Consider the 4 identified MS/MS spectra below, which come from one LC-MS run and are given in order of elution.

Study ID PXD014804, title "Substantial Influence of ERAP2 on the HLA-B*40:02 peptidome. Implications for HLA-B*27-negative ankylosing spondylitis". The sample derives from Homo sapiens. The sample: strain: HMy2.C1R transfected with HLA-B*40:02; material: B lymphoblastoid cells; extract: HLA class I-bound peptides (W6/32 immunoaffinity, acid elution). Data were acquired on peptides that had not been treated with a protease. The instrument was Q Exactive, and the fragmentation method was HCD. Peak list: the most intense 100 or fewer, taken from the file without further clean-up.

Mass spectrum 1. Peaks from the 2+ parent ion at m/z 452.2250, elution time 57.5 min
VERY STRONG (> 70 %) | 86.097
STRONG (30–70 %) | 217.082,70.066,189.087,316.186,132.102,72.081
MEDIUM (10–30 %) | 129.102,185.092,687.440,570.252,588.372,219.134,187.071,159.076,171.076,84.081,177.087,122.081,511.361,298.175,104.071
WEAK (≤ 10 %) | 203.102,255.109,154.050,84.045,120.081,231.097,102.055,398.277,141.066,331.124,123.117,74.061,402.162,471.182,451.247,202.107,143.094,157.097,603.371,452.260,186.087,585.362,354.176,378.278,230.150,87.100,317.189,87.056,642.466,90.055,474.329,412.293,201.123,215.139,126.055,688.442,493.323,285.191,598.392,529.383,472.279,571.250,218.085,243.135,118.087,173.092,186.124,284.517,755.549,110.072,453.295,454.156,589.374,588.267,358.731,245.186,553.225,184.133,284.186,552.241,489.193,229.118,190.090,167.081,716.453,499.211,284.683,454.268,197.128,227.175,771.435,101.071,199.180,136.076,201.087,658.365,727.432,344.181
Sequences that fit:
* SENASVPSL | 99%
PTMs: none
Peak annotations: 70.07 is imm. P, 72.08 is imm. V, 84.05 is imm. E-H2O, 86.10 is imm. L/I, 87.06 is imm. N, 87.10 is imm. L/I isotope, 102.06 is imm. E, 132.10 is y1+, 141.07 is internal AS-H2O, 157.10 is internal PS-CO, 159.08 is internal AS, 167.08 is internal PS-H2O, 185.09 is internal PS, 186.09 is internal NA, 189.09 is a2+, 190.09 is a2+ isotope, 197.13 is internal VP, 201.12 is y2-H2O+, 217.08 is b2+, 218.09 is b2+ isotope, 219.13 is y2+, 298.18 is y3-H2O+, 316.19 is y3+, 317.19 is y3+ isotope, 331.12 is b3+, 402.16 is b4+, 471.18 is b5-H2O+, 489.19 is b5+, 570.25 is b6-H2O+, 571.25 is b6-H2O+ isotope, 588.27 is b6+

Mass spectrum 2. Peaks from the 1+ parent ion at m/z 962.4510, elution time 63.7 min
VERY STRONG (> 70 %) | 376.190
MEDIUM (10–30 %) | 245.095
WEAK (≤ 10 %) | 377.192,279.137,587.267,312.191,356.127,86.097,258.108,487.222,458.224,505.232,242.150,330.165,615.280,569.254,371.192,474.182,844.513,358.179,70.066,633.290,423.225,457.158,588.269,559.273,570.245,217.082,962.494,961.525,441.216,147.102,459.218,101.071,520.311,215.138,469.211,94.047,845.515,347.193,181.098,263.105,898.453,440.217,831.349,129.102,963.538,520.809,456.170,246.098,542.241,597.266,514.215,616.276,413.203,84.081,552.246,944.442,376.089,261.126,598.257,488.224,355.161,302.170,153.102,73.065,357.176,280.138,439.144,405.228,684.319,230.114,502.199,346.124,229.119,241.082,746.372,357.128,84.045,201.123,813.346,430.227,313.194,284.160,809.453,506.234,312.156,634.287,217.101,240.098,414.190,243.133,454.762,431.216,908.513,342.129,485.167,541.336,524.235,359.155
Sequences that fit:
* TDIQEPM[Oxidation]L | 99%
PTMs: oxidation on M7
Peak annotations: 70.07 is imm. P, 84.05 is imm. E-H2O, 86.10 is imm. L/I, 101.07 is imm. Q, 201.12 is internal DI-CO, 215.14 is y2-CH4SO+, 217.08 is b2+, 217.10 is internal PM[Oxidation]-CO, 229.12 is internal DI, 230.11 is internal QE-CO, 240.10 is internal QE-H2O, 242.15 is internal IQ, 245.10 is internal PM[Oxidation], 246.10 is internal PM[Oxidation] isotope, 258.11 is internal QE, 261.13 is y2-H2O+, 279.14 is y2+, 280.14 is y2+ isotope, 302.17 is a3+, 312.19 is y3-CH4SO+, 313.19 is y3-CH4SO+ isotope, 330.17 is b3+, 355.16 is internal QEP, 357.18 is internal DIQ, 358.18 is y3-H2O+, 371.19 is internal IQE, 376.19 is y3+, 377.19 is y3+ isotope, 430.23 is a4+, 440.22 is b4-H2O+, 458.22 is b4+, 487.22 is y4-H2O+, 488.22 is y4-H2O+ isotope, 502.20 is internal QEPM[Oxidation], 505.23 is y4+, 506.23 is y4+ isotope, 559.27 is a5+, 569.25 is b5-H2O+, 570.25 is b5-NH3+, 587.27 is b5+, 588.27 is b5+ isotope, 615.28 is y5-H2O+, 633.29 is y5+, 684.32 is b6+, 746.37 is y6+, 813.35 is b7-H2O+, 831.35 is b7+, 898.45 is precursor-CH4SO+, 944.44 is precursor-H2O+

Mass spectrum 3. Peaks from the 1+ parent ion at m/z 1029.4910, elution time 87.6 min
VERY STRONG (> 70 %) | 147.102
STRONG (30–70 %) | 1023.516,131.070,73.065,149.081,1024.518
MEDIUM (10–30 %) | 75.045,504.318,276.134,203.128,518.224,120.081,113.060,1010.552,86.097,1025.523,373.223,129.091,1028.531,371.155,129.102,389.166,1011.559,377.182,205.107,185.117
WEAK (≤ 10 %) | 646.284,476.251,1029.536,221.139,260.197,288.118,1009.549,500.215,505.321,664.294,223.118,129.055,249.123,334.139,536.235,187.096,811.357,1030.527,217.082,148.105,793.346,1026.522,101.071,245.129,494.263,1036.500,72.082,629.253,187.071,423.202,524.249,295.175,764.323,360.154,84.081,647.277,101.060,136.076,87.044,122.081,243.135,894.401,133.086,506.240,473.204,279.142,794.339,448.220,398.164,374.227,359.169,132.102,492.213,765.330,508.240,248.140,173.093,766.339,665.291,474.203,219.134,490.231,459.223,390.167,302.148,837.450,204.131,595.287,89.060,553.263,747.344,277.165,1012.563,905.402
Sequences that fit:
* SEATFQFTV | 99%
PTMs: none
Peak annotations: 72.08 is imm. V, 101.07 is imm. Q, 120.08 is imm. F, 217.08 is b2+, 219.13 is y2+, 288.12 is b3+, 371.16 is b4-H2O+, 389.17 is b4+, 390.17 is b4+ isotope, 476.25 is y4-H2O+, 494.26 is y4+, 508.24 is a5+, 518.22 is b5-H2O+, 536.24 is b5+, 646.28 is b6-H2O+, 647.28 is b6-NH3+, 664.29 is b6+, 665.29 is b6+ isotope, 793.35 is b7-H2O+, 794.34 is b7-NH3+, 811.36 is b7+, 894.40 is b8-H2O+

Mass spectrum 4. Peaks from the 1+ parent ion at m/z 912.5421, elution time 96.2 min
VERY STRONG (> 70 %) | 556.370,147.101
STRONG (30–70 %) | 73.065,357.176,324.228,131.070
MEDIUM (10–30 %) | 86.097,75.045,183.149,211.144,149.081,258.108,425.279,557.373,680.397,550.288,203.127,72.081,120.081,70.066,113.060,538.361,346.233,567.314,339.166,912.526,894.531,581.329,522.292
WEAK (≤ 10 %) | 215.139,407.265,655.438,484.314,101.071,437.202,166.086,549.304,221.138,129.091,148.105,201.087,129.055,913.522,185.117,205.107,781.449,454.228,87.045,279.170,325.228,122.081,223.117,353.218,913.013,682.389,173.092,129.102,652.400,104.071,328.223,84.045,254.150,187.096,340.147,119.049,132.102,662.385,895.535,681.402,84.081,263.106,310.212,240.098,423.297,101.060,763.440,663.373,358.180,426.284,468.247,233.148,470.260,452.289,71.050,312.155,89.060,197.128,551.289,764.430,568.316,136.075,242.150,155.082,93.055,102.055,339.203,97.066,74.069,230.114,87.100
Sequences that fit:
* QEVPILTL | 90%
PTMs: none
Peak annotations: 70.07 is imm. P, 72.08 is imm. V, 84.05 is imm. E-H2O, 86.10 is imm. L/I, 87.10 is imm. L/I isotope, 101.07 is a1+, 102.06 is imm. E, 132.10 is y1+, 215.14 is y2-H2O+, 230.11 is a2+, 233.15 is y2+, 258.11 is b2+, 310.21 is internal VPI, 324.23 is internal PIL, 325.23 is internal PIL isotope, 328.22 is y3-H2O+, 346.23 is y3+, 357.18 is b3+, 358.18 is b3+ isotope, 423.30 is internal VPIL, 425.28 is internal PILT, 426.28 is internal PILT isotope, 437.20 is b4-NH3+, 454.23 is b4+, 538.36 is y5-H2O+, 549.30 is b5-H2O+, 550.29 is b5-NH3+, 551.29 is b5-NH3+ isotope, 556.37 is y5+, 557.37 is y5+ isotope, 567.31 is b5+, 568.32 is b5+ isotope, 652.40 is a6+, 655.44 is y6+, 662.39 is b6-H2O+, 663.37 is b6-NH3+, 680.40 is b6+, 681.40 is b6+ isotope, 763.44 is b7-H2O+, 781.45 is b7+, 894.53 is precursor-H2O+, 895.54 is precursor-H2O+ isotope